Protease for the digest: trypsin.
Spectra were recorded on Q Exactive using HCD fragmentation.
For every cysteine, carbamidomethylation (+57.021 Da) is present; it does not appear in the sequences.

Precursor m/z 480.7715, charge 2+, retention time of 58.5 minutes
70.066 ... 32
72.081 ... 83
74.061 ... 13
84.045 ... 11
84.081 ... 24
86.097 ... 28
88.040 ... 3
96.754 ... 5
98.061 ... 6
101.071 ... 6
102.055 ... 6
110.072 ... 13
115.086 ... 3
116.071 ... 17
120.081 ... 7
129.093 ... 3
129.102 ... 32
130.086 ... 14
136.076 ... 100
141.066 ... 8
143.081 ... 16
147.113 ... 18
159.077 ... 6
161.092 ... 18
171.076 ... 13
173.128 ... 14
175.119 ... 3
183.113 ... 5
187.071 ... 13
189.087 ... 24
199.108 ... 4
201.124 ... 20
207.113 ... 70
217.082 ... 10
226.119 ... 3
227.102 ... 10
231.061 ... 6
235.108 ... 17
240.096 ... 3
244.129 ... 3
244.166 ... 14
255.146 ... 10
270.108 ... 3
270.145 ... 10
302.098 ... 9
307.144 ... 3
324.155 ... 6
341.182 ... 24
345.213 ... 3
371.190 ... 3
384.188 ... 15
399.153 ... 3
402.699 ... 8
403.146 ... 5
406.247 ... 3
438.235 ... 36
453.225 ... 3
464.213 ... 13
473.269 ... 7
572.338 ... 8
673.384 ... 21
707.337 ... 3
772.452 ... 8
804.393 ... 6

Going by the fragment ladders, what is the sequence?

The precursor is at m/z 480.7715, its charge is 2+, and its neutral mass is 959.528 Da.

y ladder, starting at 19.018 for water plus a proton, read from the C-terminus:
y1 147.113: +128.095 = K
y2 244.166: +97.053 = P
y3 345.213: +101.047 = T
y4 473.269: +128.056 = Q
y5 572.338: +99.069 = V
y6 673.384: +101.046 = T
y7 772.452: +99.068 = V
Last y ion to MH+: 188.08 = tentatively S + T, order unknown

Combined: [188.08 Da]VTVQTPK. These steps give only the mass of each gap.

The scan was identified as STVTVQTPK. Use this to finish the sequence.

188.08: ST, 188.080 by calculation
The whole peptide comes to 959.529 Da, against 959.528 measured.

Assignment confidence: near certain
Fragment ions: {"Imm-P": 70.066, "Imm-V": 72.081, "Imm-T": 74.061, "Imm-Q-NH3": 84.045, "Imm-K-NH3": 84.081, "Imm-Q": 101.071, "y1-H2O": 129.102, "y1-NH3": 130.086, "y1": 147.113, "a2": 161.092, "b2-H2O": 171.076, "b2": 189.087, "y2": 244.166, "b3-H2O": 270.145, "y3": 345.213, "b4-H2O": 371.190, "y4": 473.269, "y5": 572.338, "y6": 673.384, "y7": 772.452}